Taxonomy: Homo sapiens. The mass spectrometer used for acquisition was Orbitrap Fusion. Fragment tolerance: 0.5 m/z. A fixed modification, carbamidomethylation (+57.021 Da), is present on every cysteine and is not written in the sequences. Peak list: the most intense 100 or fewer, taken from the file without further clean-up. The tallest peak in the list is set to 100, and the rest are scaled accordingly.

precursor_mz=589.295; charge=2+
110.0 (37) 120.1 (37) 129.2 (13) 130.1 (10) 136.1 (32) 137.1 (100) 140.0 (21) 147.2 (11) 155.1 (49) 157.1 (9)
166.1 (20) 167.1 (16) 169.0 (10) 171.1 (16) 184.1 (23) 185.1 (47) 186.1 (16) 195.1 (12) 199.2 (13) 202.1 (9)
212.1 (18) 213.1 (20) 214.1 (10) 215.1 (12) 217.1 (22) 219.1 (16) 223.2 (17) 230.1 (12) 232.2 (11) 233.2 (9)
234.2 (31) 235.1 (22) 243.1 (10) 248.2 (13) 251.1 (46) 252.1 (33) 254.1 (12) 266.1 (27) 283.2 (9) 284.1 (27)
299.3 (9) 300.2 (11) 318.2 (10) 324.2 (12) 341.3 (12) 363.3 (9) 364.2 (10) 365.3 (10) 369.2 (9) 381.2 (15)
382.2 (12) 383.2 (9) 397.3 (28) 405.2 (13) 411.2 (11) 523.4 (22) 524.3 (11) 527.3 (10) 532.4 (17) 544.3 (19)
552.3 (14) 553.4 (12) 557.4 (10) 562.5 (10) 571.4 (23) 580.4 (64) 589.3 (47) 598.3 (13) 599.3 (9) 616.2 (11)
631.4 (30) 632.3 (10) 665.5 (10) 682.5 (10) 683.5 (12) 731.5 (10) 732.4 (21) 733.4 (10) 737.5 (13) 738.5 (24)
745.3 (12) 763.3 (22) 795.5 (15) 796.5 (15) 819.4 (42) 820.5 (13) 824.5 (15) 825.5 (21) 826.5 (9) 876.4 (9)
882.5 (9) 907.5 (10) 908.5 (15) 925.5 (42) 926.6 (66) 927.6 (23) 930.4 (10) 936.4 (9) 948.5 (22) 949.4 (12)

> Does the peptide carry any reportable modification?
Yes, it is modified: a heavy SILAC label on K10.

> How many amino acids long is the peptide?
Residues: 10.

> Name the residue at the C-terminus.
K = lysine.

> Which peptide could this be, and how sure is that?
QTESTSFLEK[Label:13C(6)15N(2)]
Certainty: very strong

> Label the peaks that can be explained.
mz,ion
155.1,y1
284.1,y2
397.3,y3
544.3,y4
631.4,y5
732.4,y6
819.4,y7
948.5,y8
230.1,b2
137.1,y1-H2O
266.1,y2-H2O
527.3,y4-NH3
930.4,y8-H2O
212.1,b2-H2O
213.1,b2-NH3
616.2,b6-H2O
763.3,b7-H2O
876.4,b8-H2O
202.1,a2
580.4,p-H2O 2+
120.1,imm(F)
632.3,y5 13C
733.4,y6 13C
820.5,y7 13C
949.4,y8 13C

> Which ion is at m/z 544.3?
It is y4 at m/z 544.3: the last 4 residues (FLEK), charge 1+.

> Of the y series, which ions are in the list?
y1, y2, y3, y4, y5, y6, y7 and y8.

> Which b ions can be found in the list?
b2.

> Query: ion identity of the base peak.
You are looking at y1-H2O at m/z 137.1, which corresponds to the last residue (K), charge 1+ after loss of water.